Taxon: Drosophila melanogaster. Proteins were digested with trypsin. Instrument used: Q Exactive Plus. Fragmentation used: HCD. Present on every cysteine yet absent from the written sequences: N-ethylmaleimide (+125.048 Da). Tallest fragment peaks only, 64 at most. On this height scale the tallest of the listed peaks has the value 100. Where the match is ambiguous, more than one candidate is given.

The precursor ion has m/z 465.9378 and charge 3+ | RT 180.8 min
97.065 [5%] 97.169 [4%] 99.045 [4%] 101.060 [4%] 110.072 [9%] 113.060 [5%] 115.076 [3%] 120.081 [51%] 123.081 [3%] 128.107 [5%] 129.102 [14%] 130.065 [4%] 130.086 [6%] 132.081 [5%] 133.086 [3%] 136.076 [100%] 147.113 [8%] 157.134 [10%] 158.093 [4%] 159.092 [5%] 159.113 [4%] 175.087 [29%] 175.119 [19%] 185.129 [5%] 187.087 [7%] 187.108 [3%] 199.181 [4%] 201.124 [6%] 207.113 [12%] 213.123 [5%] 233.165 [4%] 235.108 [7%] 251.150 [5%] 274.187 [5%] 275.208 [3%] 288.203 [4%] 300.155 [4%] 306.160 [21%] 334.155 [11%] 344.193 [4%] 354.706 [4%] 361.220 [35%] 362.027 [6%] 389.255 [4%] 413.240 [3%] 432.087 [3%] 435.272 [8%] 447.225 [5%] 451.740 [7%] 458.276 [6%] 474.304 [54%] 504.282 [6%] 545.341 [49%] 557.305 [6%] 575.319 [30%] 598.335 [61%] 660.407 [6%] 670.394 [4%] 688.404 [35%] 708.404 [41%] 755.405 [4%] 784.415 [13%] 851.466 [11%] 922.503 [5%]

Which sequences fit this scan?
KFLDAIYALSVR (very strong, 99%)

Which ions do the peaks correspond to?
175.119 y1, 274.187 y2, 361.220 y3, 474.304 y4, 545.341 y5, 708.404 y6, 354.706 y6++, 389.255 b3, 504.282 b4, 575.319 b5, 688.404 b6, 851.466 b7, 922.503 b8, 158.093 y1-NH3, 344.193 y3-NH3, 557.305 b5-H2O, 670.394 b6-H2O, 660.407 a6, 157.134 internal AI-CO, 159.113 internal SV-CO, 185.129 internal AI, 187.108 internal SV, 201.124 internal LS, 207.113 internal YA-CO, 235.108 internal YA, 300.155 internal LDA, 413.240 internal LDAI, 447.225 internal FLDA, 120.081 imm F, 136.076 imm Y

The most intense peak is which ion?
mz=136.076; ion=imm Y; description=the immonium ion of tyrosine

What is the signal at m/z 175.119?
The annotation at m/z 175.119 is y1, which stands for the last residue (R), charge 1+.

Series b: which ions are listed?
b3, b4, b5, b6, b7 and b8.